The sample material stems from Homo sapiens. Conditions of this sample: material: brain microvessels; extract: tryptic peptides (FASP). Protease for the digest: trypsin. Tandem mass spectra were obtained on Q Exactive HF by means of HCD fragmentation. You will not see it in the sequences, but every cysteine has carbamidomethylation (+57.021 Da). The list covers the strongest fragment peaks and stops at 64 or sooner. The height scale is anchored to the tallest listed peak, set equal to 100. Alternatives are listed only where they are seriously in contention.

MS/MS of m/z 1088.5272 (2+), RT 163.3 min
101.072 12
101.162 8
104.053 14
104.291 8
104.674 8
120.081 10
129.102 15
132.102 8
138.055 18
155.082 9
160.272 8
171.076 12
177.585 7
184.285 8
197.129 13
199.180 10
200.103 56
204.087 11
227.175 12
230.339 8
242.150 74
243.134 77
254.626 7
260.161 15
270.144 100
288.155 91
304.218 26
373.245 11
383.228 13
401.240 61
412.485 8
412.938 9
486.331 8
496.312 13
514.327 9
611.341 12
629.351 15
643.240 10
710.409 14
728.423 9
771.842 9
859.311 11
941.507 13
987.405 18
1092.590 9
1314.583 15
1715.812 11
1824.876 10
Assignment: SSILLDVKPWDDETDMAQL (90%)
Monoisotopic mass: 2175.0406 Da
Matched intensity: 69%
Bond coverage: 7 of 18
Source protein: Elongation factor 1-delta (EEF1D, P29692)
Protein positions: 196-214
Taxon: Homo sapiens
Precursor neutral mass: 2175.040 Da
Ions assigned: b3-H2O 270.144, b3 288.155, y2-NH3 243.134, y2-H2O 242.150, b4 401.240, int AQ 200.103, b6 629.351, y2 260.161, M immonium 104.053, b7-H2O 710.409, b4-H2O 383.228, b5-H2O 496.312, int IL 227.175, b6-H2O 611.341, Q immonium 101.072, a4 373.245, int IL-CO 199.180, int PWDDE 643.240, b5 514.327, b7 728.423, a5 486.331, y1 132.102